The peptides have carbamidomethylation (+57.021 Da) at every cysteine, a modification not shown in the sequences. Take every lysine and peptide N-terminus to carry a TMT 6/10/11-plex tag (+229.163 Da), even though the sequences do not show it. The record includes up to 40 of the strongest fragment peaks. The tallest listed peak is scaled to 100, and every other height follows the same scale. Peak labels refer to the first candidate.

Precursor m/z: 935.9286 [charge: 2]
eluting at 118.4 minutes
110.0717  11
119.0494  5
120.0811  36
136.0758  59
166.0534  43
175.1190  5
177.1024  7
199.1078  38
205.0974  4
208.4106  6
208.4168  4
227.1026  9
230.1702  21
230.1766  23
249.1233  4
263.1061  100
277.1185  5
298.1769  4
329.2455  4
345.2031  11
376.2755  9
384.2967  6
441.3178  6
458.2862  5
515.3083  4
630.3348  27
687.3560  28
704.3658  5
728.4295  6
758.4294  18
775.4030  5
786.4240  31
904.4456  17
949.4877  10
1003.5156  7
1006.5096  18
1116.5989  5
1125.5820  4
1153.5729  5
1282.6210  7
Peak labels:
y1	166.05
y2	263.11
b1	345.20
b2	458.29
b3	515.31
b4	630.33
b5	687.36
b6	786.42
b7	949.49
b8	1006.51
b9	1153.57
b10	1282.62
y2-CH4SO	199.11
a6	758.43
a9	1125.58
GF-CO internal	177.10
GF internal	205.10
FE-CO internal	249.12
FE internal	277.12
immonium F	120.08
immonium Y	136.08
intact tag	230.17
Ranking:
* DLGDGVYGFEYYPM[Oxidation] [99%]
PTMs: oxidation on M14
Monoisotopic mass: 1869.8334 Da
Precursor error: +4.9 ppm
Intensity explained: 78%
Bonds covered: 12 of 13
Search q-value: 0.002
Protein match: Filamin-A (FLNA, P21333)
Taxon: Homo sapiens
Measured neutral mass: 1869.843 Da
Termini: one end was not made by the enzyme
Stretches of unproven order: none

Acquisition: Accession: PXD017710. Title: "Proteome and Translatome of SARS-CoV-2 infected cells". The analysed material came from Homo sapiens. Recorded for this sample: run type: fraction series; material: cells; fraction: 3. Digestion of the proteins employed trypsin. Which instrument and fragmentation? Q Exactive HF and HCD.